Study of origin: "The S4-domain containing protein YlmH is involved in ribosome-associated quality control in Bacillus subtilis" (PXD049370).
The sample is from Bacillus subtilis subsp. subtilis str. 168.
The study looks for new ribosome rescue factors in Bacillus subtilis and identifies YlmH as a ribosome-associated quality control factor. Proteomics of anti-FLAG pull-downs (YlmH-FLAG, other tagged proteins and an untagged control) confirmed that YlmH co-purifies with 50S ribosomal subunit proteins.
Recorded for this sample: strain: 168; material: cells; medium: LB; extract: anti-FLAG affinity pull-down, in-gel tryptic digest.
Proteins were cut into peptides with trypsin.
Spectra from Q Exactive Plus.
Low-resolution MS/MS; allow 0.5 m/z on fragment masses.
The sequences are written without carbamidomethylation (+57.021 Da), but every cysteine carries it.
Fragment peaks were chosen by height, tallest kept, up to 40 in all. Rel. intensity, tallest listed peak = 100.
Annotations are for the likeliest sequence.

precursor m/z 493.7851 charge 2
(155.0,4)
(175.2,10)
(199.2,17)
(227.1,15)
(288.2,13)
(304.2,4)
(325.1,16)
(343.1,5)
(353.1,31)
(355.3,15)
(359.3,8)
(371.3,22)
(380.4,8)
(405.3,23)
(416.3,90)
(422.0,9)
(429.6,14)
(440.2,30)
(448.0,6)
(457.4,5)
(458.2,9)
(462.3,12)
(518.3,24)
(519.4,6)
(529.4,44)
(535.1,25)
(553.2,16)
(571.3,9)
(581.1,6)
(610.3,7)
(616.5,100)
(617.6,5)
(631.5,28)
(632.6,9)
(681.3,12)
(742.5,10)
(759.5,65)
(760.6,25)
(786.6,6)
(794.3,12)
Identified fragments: y1 +R (175.2), y2 +L (288.2), y3 +A (359.3), y4 +G (416.3), y5 +L (529.4), y6 +S (616.5), y8 +GL (786.6), y9²⁺ +A (429.6), b4 (371.3), b5 +S (458.2), b6 +L (571.3), b5-H2O (440.2), b7-H2O (610.3), y6 13C (617.6)
Rank 1: EAGLSLGALR, probability 0.99
Theoretical neutral mass: 985.5556 Da | Mass error: +0.0 ppm | Bond coverage: 8 of 9 | Organism: Bacillus subtilis